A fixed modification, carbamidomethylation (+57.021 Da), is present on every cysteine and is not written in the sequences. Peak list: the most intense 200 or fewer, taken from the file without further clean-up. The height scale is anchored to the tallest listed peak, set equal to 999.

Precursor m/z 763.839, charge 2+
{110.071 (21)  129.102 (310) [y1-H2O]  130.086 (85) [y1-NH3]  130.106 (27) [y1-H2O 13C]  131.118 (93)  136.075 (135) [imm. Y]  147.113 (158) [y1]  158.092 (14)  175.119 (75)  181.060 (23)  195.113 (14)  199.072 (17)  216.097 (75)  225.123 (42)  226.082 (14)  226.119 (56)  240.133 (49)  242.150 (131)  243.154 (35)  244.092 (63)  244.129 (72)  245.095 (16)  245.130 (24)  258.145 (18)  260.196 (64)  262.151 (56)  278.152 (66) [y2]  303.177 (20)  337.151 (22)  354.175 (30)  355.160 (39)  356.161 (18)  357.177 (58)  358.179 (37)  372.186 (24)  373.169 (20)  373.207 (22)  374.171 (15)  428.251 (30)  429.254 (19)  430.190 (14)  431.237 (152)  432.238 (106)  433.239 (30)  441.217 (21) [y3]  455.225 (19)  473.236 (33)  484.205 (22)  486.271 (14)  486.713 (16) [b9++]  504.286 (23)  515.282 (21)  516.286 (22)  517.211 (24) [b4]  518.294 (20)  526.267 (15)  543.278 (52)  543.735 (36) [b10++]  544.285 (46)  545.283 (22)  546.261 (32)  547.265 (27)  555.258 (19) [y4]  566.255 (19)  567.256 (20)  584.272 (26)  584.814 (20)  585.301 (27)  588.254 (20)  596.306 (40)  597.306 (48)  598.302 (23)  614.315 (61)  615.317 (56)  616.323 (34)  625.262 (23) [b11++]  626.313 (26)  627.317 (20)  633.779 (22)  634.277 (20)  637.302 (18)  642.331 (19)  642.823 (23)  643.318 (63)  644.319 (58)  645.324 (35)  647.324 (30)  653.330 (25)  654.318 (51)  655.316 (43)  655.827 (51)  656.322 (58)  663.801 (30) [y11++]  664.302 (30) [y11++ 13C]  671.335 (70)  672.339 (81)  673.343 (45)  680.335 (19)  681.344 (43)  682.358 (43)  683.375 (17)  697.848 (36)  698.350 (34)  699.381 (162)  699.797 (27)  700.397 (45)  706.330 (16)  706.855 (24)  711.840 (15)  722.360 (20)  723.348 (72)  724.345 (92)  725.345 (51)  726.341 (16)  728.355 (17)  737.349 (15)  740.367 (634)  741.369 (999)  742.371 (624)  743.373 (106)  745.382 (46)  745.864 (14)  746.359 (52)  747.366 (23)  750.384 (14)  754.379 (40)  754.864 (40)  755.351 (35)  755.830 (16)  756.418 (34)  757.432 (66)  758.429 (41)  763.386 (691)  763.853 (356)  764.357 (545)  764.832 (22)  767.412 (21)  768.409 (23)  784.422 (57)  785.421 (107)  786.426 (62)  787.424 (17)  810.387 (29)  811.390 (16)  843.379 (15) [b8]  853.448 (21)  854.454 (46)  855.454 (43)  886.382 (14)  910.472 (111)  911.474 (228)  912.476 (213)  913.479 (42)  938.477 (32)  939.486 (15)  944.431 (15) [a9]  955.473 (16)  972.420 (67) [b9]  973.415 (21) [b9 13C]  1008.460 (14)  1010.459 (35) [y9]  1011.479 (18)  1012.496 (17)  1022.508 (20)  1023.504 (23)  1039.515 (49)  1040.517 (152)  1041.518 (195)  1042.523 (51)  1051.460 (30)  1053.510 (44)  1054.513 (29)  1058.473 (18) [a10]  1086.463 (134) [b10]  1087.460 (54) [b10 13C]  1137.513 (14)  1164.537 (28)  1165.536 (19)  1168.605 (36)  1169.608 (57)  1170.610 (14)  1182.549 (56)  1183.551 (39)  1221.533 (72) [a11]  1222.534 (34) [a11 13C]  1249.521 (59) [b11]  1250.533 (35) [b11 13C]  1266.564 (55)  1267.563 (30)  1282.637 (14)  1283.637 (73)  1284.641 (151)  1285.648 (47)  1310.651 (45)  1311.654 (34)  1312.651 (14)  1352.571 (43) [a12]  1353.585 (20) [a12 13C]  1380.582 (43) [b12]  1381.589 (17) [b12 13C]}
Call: AECRPAASENYMK
How sure: 0.90
Alternatives: n/a
Intensity explained: 13%; Bond coverage: 7 of 12; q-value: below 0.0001; Protein: General transcription factor IIF subunit 2 (Gtf2f2, Q8R0A0); Location: 114-126; Organism: Mus musculus; Precursor neutral mass: 1525.663 Da; Order not shown by the fragments: A1-E2, C3-R4, P5-S8

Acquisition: The sample is from Mus musculus. Proteins were proteolysed with trypsin. Setup: Orbitrap Exploris 480, HCD.